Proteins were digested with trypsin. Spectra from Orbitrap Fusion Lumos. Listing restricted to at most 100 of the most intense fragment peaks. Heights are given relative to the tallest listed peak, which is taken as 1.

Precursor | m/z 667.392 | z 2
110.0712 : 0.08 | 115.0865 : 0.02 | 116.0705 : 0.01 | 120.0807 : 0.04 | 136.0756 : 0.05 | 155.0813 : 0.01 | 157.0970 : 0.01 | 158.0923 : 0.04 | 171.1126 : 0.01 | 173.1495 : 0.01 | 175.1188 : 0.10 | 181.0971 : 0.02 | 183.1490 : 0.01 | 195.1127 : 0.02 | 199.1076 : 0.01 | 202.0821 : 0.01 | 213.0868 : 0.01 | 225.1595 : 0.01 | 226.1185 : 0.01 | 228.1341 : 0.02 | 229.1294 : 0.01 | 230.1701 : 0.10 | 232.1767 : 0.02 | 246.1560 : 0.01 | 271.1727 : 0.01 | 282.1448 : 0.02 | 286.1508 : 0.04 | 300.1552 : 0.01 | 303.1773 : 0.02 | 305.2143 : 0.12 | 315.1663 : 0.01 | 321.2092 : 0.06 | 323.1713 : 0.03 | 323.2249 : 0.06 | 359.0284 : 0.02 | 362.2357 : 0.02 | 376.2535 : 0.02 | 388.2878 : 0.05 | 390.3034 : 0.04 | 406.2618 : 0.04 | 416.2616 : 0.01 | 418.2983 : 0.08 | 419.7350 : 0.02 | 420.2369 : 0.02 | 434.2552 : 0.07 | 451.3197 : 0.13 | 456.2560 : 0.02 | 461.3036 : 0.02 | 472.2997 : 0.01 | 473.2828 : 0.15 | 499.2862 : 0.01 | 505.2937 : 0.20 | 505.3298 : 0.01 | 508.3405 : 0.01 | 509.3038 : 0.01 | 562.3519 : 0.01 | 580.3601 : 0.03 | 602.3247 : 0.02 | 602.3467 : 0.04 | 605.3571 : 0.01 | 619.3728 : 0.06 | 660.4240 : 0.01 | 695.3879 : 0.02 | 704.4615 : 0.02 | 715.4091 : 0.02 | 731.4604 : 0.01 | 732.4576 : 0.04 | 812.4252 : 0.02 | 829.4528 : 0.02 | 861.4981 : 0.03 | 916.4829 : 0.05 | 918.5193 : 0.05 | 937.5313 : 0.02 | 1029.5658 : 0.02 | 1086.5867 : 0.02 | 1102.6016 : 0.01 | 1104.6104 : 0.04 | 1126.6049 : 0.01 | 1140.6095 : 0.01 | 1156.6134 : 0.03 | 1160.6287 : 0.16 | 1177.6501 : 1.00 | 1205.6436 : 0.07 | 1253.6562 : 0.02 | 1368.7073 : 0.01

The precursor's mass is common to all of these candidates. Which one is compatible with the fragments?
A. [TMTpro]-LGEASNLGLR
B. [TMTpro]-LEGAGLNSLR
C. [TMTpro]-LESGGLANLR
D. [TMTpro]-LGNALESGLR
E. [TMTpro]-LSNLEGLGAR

E

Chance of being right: 99%
Fragment annotation:
y1-NH3: 158.0923
y1: 175.1188
internal GLG: 228.1341
y2-NH3: 229.1294
y2: 246.1560
internal LEG-H2O: 282.1448
y3-NH3: 286.1508
internal LEG: 300.1552
y3: 303.1773
cleaved tag: 305.2143
internal SNL: 315.1663
a1: 390.3034
y4: 416.2616
b1: 418.2983
y5-NH3: 456.2560
y5: 473.2828
b2: 505.3298
y6: 602.3247
b3-NH3: 602.3467
b3: 619.3728
a4: 704.4615
y7: 715.4091
b4: 732.4576
y8-NH3: 812.4252
y8: 829.4528
b5: 861.4981
y9: 916.4829
b6: 918.5193